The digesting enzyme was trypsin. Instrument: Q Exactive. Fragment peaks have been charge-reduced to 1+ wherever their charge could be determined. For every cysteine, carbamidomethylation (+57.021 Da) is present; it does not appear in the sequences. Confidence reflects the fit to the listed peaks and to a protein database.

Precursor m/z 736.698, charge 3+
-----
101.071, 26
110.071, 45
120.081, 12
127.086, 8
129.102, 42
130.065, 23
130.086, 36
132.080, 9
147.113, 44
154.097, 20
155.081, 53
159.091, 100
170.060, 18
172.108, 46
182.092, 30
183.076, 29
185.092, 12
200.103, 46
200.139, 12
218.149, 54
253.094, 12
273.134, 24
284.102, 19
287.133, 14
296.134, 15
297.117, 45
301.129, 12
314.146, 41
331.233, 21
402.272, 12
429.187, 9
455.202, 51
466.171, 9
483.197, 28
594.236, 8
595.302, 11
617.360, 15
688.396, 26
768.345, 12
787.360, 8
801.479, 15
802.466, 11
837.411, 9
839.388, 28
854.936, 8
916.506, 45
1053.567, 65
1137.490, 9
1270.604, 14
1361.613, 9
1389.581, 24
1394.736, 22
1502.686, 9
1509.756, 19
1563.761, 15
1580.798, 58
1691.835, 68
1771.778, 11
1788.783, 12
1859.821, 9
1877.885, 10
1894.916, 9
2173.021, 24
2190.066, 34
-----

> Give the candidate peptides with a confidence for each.
QANWQADNNLHDIASQALAK (secure)

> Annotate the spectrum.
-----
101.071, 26 a1
110.071, 45 imm(H)
120.081, 12 unknown
127.086, 8 unknown
129.102, 42 y1-H2O
130.065, 23 unknown
130.086, 36 y1-NH3
132.080, 9 unknown
147.113, 44 y1
154.097, 20 unknown
155.081, 53 unknown
159.091, 100 imm(W)
170.060, 18 unknown
172.108, 46 a2
182.092, 30 b2-H2O
183.076, 29 b2-NH3
185.092, 12 unknown
200.103, 46 b2
200.139, 12 y2-H2O
218.149, 54 y2
253.094, 12 internal HD
273.134, 24 internal NW-CO
284.102, 19 unknown
287.133, 14 internal ASQ
296.134, 15 b3-H2O
297.117, 45 b3-NH3
301.129, 12 internal NW
314.146, 41 b3
331.233, 21 y3
402.272, 12 y4
429.187, 9 internal NWQ
455.202, 51 unknown
466.171, 9 unknown
483.197, 28 b4-NH3
594.236, 8 unknown
595.302, 11 unknown
617.360, 15 y6
688.396, 26 y7
768.345, 12 unknown
787.360, 8 b14-H2O++
801.479, 15 y8
802.466, 11 unknown
837.411, 9 unknown
839.388, 28 unknown
854.936, 8 y16++
916.506, 45 y9
1053.567, 65 y10
1137.490, 9 unknown
1270.604, 14 unknown
1361.613, 9 unknown
1389.581, 24 b12-H2O
1394.736, 22 y13
1502.686, 9 b13-H2O
1509.756, 19 y14
1563.761, 15 y15-NH3
1580.798, 58 y15
1691.835, 68 y16-NH3
1771.778, 11 unknown
1788.783, 12 unknown
1859.821, 9 b17-H2O
1877.885, 10 unknown
1894.916, 9 unknown
2173.021, 24 unknown
2190.066, 34 unknown
-----

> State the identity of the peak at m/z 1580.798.
m/z 1580.798 corresponds to y15, i.e. the last 15 residues (ADNNLHDIASQALAK), charge 1+.

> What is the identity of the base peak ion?
The peak at m/z 159.091 is the ion imm(W), which here means the immonium ion of tryptophan.

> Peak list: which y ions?
y1, y2, y3, y4, y6, y7, y8, y9, y10, y13, y14, y15 and y16.